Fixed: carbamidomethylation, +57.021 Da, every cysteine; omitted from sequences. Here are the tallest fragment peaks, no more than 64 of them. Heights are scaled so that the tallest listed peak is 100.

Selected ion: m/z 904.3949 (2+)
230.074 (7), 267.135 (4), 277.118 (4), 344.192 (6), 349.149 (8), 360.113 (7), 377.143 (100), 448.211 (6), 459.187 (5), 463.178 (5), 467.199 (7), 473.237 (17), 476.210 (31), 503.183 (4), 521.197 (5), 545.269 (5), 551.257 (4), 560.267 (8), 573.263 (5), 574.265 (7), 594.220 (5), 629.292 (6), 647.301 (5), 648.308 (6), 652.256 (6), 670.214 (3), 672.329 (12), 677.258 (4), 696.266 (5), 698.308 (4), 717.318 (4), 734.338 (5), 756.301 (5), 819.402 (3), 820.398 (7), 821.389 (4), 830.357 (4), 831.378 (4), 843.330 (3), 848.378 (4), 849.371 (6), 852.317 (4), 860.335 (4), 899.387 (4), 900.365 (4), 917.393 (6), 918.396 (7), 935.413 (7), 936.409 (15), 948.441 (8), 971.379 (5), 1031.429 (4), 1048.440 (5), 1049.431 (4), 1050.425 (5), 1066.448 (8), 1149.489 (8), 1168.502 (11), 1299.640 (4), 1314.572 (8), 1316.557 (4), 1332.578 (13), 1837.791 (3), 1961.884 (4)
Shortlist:
* NDFVPVFESSSNSMTF: 99%
Mods: none
Molecular formula: C80H114N18O28S
Intensity explained: 56%
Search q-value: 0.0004
From protein: CUB and zona pellucida-like domain-containing protein 1 (Cuzd1, P70412)
Location: 110-125
Order not fixed by the main ion series: N1-D2, S9-M14, T15-F16
Fragment assignments:
  230.074 b2
  267.135 y2
  277.118 int FE
  344.192 int FVP
  349.149 a3
  360.113 b3-17
  377.143 b3
  459.187 b4-17
  467.199 y4-18
  473.237 int PVFE
  476.210 b4
  545.269 a5
  560.267 int PVFES
  573.263 b5
  647.301 int PVFESS
  672.329 b6
  819.402 b7
  843.330 y8-17
  860.335 y8
  948.441 b8
  971.379 y9-18
  1314.572 y12-18
  1332.578 y12

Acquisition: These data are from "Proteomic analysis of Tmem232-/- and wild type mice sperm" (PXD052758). Organism(s): Mus musculus. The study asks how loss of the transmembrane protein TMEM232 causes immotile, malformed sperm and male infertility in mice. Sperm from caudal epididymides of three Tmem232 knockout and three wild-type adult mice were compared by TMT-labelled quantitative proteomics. Proteins were cut into peptides with trypsin. MS/MS acquired on timsTOF Pro. Fragment m/z values are singly charged equivalents where a charge could be assigned, and as recorded otherwise.